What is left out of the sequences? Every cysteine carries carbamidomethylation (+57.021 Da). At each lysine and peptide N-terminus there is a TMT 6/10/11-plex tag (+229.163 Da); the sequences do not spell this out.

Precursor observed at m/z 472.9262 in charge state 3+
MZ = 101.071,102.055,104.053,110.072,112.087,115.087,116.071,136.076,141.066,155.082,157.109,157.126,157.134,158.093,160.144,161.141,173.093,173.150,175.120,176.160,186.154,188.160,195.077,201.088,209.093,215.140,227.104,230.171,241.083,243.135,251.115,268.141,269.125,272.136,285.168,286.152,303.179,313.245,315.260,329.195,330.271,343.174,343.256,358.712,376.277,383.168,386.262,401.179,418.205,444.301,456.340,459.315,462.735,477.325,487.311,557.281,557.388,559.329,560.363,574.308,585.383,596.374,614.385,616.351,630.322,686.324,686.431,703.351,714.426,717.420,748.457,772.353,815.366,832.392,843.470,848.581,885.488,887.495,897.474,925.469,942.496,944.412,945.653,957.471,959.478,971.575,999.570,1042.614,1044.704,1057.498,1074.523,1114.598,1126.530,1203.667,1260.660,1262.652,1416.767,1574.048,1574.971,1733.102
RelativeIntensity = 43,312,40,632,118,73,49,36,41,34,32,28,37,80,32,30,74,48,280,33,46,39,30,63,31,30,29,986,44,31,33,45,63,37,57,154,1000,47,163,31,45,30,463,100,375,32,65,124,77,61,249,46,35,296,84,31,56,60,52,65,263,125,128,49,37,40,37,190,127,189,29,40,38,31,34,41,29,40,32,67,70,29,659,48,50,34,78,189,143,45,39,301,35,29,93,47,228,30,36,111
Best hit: LLEEERDQR
Probability correct: 99%
Precursor error: -0.3 ppm | Intensity explained: 52% | Protein: Golgin subfamily B member 1 (GOLGB1, Q14789) | Residues: 3156-3164 | Organism: Homo sapiens | Neutral mass: 1415.757 Da | Order not shown by the fragments: none
Annotated peaks: 101.071 -> immonium Q, 102.055 -> immonium E, 112.087 -> immonium R-NH3, 157.109 -> y1-H2O, 158.093 -> y1-NH3, 175.120 -> y1, 230.171 -> tag ion, 285.168 -> y2-H2O, 286.152 -> y2-NH3, 303.179 -> y2, 315.260 -> a1, 343.174 -> y5-H2O++, 343.256 -> b1, 401.179 -> y3-NH3, 418.205 -> y3, 456.340 -> b2, 557.281 -> y4-NH3, 557.388 -> a3, 574.308 -> y4, 585.383 -> b3, 686.324 -> y5-NH3, 686.431 -> a4, 703.351 -> y5, 714.426 -> b4, 815.366 -> y6-NH3, 832.392 -> y6, 843.470 -> b5, 944.412 -> y7-NH3, 971.575 -> a6, 999.570 -> b6, 1057.498 -> y8-NH3, 1074.523 -> y8, 1114.598 -> b7, 1416.767 -> precursor

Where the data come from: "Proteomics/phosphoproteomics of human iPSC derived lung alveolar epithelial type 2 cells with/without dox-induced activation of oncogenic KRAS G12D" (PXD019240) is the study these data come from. Sample organism: Homo sapiens. Sample conditions: strain: iPSC line with NKX2-1 GFP and SFTPC tdTomato reporters; material: iPSC-derived alveolar epithelial type 2 cells; genotype: doxycycline-inducible KRAS G12D in AAVS1; extract: whole proteome; tmt mix: doxycycline vs vehicle. Peptides were produced with trypsin as the protease. The instrument used was Q Exactive HF-X. Note that fragments of known charge are reported as if singly charged.